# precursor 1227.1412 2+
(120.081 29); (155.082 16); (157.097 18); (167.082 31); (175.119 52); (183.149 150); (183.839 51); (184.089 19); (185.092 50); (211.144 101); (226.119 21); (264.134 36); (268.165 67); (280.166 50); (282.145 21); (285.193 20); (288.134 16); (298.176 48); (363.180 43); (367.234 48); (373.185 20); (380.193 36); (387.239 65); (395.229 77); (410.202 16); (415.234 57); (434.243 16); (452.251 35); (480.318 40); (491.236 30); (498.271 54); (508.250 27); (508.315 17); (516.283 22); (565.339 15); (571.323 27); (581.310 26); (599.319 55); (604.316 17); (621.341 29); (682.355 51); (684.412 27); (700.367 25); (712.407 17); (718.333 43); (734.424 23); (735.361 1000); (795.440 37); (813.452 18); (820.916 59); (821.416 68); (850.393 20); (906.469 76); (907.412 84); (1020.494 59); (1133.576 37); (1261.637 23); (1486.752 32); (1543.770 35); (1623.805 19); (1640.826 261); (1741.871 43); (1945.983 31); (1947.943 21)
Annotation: 175.119 -> y1+ +R, 363.180 -> y3+ +GM, 491.236 -> y4+ +Q, 735.361 -> y6+ +PF, 850.393 -> y7+ +D, 907.412 -> y8+ +G, 1020.494 -> y9+ +L, 1133.576 -> y10+ +L, 1261.637 -> y11+ +Q, 1486.752 -> y13+ +PQ, 1543.770 -> y14+ +G, 1640.826 -> y15+ +P, 820.916 -> y15++, 1741.871 -> y16+ +T, 211.144 -> b2+ +IP, 298.176 -> b3+ +S, 395.229 -> b4+ +P, 508.315 -> b5+ +I, 565.339 -> b6+ +G, 712.407 -> b7+ +F, 813.452 -> b8+ +T, 718.333 -> y6-NH3+, 1623.805 -> y15-NH3+, 280.166 -> b3-H2O+, 795.440 -> b8-H2O+, 183.149 -> a2+, 367.234 -> a4+, 480.318 -> a5+, 684.412 -> a7+, 155.082 -> internal PG, 157.097 -> internal PS-CO, 167.082 -> internal PS-H2O, 185.092 -> internal PS, 226.119 -> internal PQ, 264.134 -> internal PSP-H2O, 268.165 -> internal PIG, 282.145 -> internal PSP, 373.185 -> internal PFQ, 380.193 -> internal PGPQ, 415.234 -> internal PIGF, 452.251 -> internal PSPIG, 508.250 -> internal PGPQQ, 516.283 -> internal PIGFT, 599.319 -> internal PSPIGF, 621.341 -> internal PGPQQL, 120.081 -> imm(F), 821.416 -> y15++ isotope
Assignment: IPSPIGFTPGPQQLLGDPFQGMR
Confidence: confident
Alternative assignments: -
Formula: C112H173N29O31S | Error: +4.3 ppm | Bonds covered: 18 of 22 | Protein match: Eukaryotic translation initiation factor 4E transporter (EIF4ENIF1, Q9NRA8) | Residues: 585-607 | Species: Homo sapiens | Neutral mass: 2452.268 Da | Residues whose order the peaks leave open: I1-P2, P11-Q12, P18-F19, G21-M22

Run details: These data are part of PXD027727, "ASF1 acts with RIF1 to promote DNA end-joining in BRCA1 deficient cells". The sample material stems from Homo sapiens. The sample: strain: HEK293T; material: cells; genotype: overexpression of SFB-tagged ASF1A; treatment: bait: SFB-ASF1A; extract: tandem affinity purification. Protease for the digest: trypsin. Instrument: Q Exactive HF, HCD.